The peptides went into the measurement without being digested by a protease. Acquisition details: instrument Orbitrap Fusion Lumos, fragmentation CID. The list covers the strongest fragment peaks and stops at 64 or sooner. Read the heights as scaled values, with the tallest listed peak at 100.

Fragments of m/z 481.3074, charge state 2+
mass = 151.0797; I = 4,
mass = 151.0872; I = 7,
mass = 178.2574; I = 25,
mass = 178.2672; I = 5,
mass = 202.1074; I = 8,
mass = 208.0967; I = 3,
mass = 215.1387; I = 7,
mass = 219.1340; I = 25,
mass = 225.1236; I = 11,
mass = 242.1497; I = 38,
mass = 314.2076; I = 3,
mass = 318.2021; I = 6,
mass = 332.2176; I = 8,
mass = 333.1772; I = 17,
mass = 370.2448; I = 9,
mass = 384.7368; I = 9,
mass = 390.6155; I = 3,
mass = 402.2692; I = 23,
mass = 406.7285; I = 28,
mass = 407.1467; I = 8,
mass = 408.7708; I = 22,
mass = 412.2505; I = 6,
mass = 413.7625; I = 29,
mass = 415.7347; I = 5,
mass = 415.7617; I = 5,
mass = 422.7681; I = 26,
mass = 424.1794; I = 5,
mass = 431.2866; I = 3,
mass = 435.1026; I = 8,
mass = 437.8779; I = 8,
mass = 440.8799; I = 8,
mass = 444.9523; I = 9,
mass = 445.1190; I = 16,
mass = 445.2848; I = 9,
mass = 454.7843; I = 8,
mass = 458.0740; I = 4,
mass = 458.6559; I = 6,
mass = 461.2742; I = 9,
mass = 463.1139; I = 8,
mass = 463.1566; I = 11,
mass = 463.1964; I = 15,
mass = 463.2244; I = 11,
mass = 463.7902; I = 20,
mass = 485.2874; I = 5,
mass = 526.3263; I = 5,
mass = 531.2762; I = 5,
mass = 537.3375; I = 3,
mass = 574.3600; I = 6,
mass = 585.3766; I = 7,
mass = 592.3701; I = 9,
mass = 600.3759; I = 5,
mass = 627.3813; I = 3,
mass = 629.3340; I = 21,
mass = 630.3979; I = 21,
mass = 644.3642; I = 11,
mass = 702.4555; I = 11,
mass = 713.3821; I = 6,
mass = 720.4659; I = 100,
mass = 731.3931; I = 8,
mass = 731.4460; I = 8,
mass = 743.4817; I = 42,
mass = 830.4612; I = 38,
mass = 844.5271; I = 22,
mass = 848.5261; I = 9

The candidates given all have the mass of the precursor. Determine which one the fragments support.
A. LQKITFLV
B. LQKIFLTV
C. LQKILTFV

Choose B, LQKIFLTV. Per candidate, the matched b and y ions number 8 for A, 11 for B and 7 for C.

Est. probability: 99%
Interpreted peaks: 215.1387 int(LT); 219.1340 y2; 225.1236 b2-NH3; 242.1497 b2; 314.2076 y3-H2O; 332.2176 y3; 370.2448 b3; 413.7625 b7-H2O++; 415.7617 y7-H2O++; 422.7681 b7++; 461.2742 y4-H2O; 574.3600 y5-H2O; 592.3701 y5; 630.3979 b5; 702.4555 y6-H2O; 720.4659 y6; 743.4817 b6; 844.5271 b7; 848.5261 y7